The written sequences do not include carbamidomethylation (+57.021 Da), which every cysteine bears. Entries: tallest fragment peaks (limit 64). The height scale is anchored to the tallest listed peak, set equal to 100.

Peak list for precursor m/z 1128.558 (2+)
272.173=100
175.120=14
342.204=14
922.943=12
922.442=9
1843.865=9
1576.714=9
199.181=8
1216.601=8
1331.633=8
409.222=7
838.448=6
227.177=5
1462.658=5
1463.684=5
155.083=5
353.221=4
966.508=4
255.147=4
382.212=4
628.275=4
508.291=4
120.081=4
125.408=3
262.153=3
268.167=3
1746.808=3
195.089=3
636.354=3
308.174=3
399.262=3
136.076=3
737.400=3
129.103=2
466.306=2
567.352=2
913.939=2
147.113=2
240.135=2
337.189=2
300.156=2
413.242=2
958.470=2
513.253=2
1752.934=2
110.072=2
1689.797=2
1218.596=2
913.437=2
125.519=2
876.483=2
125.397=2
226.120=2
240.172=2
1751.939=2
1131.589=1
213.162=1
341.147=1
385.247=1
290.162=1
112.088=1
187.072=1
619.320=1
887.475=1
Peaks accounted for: y1 (175.120), y2 (262.153), y3 (409.222), y4 (508.291), y5 (636.354), y6 (737.400), y7 (838.448), y8 (966.508), y10 (1216.601), y11 (1331.633), y13 (1576.714), y14 (1689.797), y15 (1746.808), y16 (1843.865), y16 2+ (922.442), b2 (227.177), b3 (342.204), b4 (413.242), y5-NH3 (619.320), y16-H2O 2+ (913.437), a2 (199.181), a4 (385.247), internal PG (155.083), internal DA (187.072), internal APG (226.120), internal PGL (268.167), internal IDA (300.156), internal DAPG (341.147), internal PGLN (382.212), internal PGLNM (513.253), internal PGLNMD (628.275), Imm-R-NH3 (112.088), Imm-F (120.081), Imm-Y (136.076), y16-H2O 2+ isotope (913.939), y16 2+ isotope (922.943)
What it could be:
  LIDAPGLNMDSYQTTQVFSR (near certain)
Calculated monoisotopic mass: 2255.0892 Da | Bond coverage: 16 of 19 | Source protein: Mitofusin (FZO1, Q59P94) | Position in protein: 335-354 | Protein's organism: Candida albicans | Observed mass: 2255.101 Da

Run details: Species of origin: Candida albicans. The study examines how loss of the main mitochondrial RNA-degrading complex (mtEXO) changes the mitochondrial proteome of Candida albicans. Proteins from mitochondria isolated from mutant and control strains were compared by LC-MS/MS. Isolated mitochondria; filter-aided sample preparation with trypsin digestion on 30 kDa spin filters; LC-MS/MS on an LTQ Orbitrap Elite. Sample details: material: isolated mitochondria; extract: FASP trypsin digest. The enzyme used for digestion was trypsin. Acquired on LTQ Orbitrap Elite with HCD.